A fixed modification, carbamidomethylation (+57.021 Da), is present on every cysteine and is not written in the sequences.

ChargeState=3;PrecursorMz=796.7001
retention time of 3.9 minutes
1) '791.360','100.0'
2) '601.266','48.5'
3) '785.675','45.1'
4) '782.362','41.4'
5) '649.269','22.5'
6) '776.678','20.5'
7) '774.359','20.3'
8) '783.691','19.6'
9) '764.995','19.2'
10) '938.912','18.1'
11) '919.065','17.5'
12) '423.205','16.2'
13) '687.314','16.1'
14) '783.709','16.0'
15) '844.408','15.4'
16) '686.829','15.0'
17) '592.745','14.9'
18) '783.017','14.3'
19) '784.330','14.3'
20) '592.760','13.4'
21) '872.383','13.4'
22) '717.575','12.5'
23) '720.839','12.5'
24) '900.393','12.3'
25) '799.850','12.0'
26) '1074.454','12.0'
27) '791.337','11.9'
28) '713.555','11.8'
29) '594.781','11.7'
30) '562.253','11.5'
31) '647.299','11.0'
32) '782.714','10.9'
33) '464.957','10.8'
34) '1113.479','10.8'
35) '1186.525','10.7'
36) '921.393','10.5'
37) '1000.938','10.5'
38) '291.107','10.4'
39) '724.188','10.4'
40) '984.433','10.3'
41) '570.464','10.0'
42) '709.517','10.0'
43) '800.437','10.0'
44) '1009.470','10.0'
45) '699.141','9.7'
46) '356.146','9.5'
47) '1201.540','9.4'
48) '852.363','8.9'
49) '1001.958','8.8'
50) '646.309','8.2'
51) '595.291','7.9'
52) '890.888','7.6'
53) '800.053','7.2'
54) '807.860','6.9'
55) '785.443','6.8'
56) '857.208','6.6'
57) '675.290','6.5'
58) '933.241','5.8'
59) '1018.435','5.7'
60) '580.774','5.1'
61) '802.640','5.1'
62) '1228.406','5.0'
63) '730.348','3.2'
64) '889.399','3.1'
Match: K[Carbamyl]GGQVHHGTQNPSQDQGNSPSGK
Assignment confidence: 40%
Fragment ions: {"y12-NH3++": 592.760, "y12++": 601.266, "y7+": 646.309, "y8+": 774.359, "b15++": 807.860, "b8+": 844.408, "y9-NH3+": 872.383, "y9+": 889.399, "b17++": 900.393, "b19++": 1000.938, "y12+": 1201.540}

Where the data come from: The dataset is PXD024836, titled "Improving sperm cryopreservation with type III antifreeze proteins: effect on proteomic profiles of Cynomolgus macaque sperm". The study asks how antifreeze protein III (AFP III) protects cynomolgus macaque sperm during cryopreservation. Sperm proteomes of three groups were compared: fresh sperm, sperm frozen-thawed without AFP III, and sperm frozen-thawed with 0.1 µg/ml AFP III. Conditions of this sample: organism: Macaca fascicularis; material: sperm. The peptides come from proteins digested with trypsin. The instrument was timsTOF Pro.